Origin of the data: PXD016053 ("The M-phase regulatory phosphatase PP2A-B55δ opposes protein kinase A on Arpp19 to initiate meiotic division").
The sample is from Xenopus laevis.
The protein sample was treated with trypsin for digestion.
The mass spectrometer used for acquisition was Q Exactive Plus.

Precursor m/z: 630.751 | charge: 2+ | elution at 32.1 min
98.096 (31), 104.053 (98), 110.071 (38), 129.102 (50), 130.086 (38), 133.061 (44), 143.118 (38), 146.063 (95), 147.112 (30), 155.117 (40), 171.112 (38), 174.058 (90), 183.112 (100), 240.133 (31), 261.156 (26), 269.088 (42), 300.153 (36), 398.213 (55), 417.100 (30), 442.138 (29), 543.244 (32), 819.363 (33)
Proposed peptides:
  (+42.01)-M(+15.99)DHYEEHNK | 0.95
Calculated monoisotopic mass: 1259.4877 Da
Matched intensity: 38%
Bond coverage: 4 of 8
Order taken from the database: M1-H3, Y4-E6
Peak assignments: 147.11: y1 | 261.16: y2 | 398.21: y3 | 819.36: y6 | 442.14: b3 | 129.10: y1-H2O | 130.09: y1-NH3 | 104.05: immonium M | 110.07: immonium H